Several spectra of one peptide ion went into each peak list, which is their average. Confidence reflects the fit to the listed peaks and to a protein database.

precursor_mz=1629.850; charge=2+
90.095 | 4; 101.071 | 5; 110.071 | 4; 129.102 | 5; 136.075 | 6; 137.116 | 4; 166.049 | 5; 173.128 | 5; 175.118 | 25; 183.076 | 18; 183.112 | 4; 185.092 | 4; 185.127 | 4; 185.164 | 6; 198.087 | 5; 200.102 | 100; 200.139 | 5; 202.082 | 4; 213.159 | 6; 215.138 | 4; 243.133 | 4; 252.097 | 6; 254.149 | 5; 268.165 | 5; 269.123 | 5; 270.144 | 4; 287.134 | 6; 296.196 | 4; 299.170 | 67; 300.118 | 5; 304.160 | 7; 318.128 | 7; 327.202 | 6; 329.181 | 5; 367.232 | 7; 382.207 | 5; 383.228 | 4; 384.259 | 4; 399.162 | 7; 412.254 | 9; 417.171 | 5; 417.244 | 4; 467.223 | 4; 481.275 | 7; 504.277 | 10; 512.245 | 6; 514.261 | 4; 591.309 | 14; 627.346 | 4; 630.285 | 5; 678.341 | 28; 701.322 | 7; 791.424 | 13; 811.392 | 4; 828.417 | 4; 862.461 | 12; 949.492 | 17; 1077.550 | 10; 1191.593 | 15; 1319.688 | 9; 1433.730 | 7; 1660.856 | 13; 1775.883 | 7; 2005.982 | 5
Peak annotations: 175.12 y1 +R | 304.16 y2 +E | 417.24 y3 +I | 504.28 y4 +S | 591.31 y5 +S | 678.34 y6 +S | 791.42 y7 +L | 862.46 y8 +A | 949.49 y9 +S | 1077.55 y10 +Q | 1191.59 y11 +N | 1319.69 y12 +K | 1433.73 y13 +N | 1660.86 y15 +NI | 1775.88 y16 +N(+0.98) | 200.10 b2 +AQ | 299.17 b3 +V | 412.25 b4 +I | 627.35 b6 +NT | 828.42 b8 +NS | 287.13 y2-NH3 | 183.08 b2-NH3 | 811.39 b8-NH3 | 384.26 a4 | 185.13 AL internal | 185.16 VI-CO internal | 202.08 NS internal | 213.16 VI internal | 215.14 IT internal | 243.13 IE internal | 327.20 VIN internal | 329.18 INT internal | 417.17 NTNS internal | 101.07 imm Q
Interpretation: AQVINTNSLSLITQN(+0.98)NINKNQSALSSSIER
Confidence: confident, 98%
PTMs: deamidation on N15 | Chemical formula: C135H232N42O51 | Monoisotopic mass: 3257.6852 Da | Residues the ladder does not order: A1-Q2, N5-T6, N7-S8, L9-Q14, N16-I17

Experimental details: Sample from Escherichia coli. Which fragmentation method? HCD.